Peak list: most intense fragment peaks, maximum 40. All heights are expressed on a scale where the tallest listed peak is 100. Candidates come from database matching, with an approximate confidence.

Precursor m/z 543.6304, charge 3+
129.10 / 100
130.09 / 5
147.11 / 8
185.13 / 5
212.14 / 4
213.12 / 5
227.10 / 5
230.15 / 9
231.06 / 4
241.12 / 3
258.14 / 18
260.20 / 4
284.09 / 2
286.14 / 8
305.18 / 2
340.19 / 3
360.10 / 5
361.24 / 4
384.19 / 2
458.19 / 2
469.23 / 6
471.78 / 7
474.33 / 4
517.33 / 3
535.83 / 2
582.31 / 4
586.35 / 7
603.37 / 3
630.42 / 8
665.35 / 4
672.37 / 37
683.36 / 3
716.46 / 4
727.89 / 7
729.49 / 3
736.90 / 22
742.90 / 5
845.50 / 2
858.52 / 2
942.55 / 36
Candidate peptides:
* (+57.02)-VEGDTKPELELTLK, probability 85%
Mods: carbamidomethylation on the N-terminus
Formula: C71H121N17O26
Share of listed intensity explained: 85%
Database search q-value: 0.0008
Residues whose order the peaks leave open: G3-D4
Ions assigned: 129.10 is a1, 130.09 is y1-NH3, 147.11 is y1, 212.14 is int TK-H2O, 227.10 is int PE, 230.15 is int TK, 258.14 is a2, 260.20 is y2, 286.14 is b2, 340.19 is int PEL, 361.24 is y3, 458.19 is b4, 469.23 is int PELE, 471.78 is y8++, 474.33 is y4, 535.83 is y9++, 582.31 is int PELEL, 586.35 is y10++, 603.37 is y5, 672.37 is y12++, 683.36 is int PELELT, 716.46 is y6, 727.89 is y13-H2O++, 736.90 is y13++, 845.50 is y7, 942.55 is y8

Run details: The sample: method: data-dependent acquisition. The digesting enzyme was trypsin. Method used for fragmentation: HCD.